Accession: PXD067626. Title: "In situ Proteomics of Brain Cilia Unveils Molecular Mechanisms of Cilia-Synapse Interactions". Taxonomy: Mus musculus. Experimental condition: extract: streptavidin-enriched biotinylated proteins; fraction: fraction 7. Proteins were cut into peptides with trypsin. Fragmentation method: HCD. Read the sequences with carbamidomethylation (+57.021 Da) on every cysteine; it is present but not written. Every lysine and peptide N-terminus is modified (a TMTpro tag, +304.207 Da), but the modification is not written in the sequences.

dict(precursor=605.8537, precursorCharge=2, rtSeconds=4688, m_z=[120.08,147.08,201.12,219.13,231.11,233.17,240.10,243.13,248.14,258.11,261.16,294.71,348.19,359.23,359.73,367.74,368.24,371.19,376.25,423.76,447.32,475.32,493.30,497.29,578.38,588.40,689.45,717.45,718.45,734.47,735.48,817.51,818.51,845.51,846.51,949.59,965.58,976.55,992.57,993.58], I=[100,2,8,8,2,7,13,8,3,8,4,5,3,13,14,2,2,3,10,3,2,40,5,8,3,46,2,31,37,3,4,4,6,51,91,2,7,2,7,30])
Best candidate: AVLEQFLS
Confidence: 99%
Close rivals: none
Modifications: only the fixed ones
Calculated monoisotopic mass: 1209.6930 Da
Mass error: -0.1 ppm
Share of listed intensity explained: 59%
Bonds covered: 6 of 7
Source protein: Neurobeachin (Nbea, Q9EPN1)
Location: 559-566
Taxon: Mus musculus
Order taken from the database: L7-S8
Assignments: 219.13 y2 | 376.25 b1 | 475.32 b2 | 588.40 b3 | 717.45 b4 | 845.51 b5 | 992.57 b6 | 201.12 y2-H2O | 348.19 y3-H2O | 447.32 a2 | 689.45 a4 | 817.51 a5 | 233.17 internal FL-CO | 240.10 internal EQ-H2O | 243.13 internal LE | 258.11 internal EQ | 261.16 internal FL | 371.19 internal LEQ | 120.08 immonium F